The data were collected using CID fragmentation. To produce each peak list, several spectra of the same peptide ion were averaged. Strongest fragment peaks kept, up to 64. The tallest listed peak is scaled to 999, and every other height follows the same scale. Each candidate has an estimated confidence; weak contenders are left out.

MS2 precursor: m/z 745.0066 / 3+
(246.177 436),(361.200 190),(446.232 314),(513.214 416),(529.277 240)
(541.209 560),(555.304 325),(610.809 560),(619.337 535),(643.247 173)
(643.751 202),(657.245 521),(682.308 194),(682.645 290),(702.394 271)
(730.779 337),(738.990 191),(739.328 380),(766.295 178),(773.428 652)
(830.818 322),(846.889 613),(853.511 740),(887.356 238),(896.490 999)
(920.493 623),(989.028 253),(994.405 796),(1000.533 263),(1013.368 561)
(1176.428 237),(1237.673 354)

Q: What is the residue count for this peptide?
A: Residues: 19.

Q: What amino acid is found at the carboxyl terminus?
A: Lysine, K.

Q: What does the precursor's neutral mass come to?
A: 2231.998 Da = 3 × (m/z − 1.00728).

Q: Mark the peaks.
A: 246.177 y2; 361.200 y3; 702.394 y6; 773.428 y7; 920.493 y8; 529.277 y9++; 610.809 y10++; 846.889 y14++; 682.308 y17+++; 541.209 b5; 1013.368 b9; 1176.428 b10; 657.245 b11++; 730.779 b12++; 766.295 b13++; 830.818 b14++; 887.356 b15++; 994.405 b17++; 513.214 a5; 738.990 p-H2O+++; 739.328 p-NH3+++; 682.645 y17+++ isotope

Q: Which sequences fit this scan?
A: GMTNHPMEDYHFAELVDVK
Probability correct: 0.99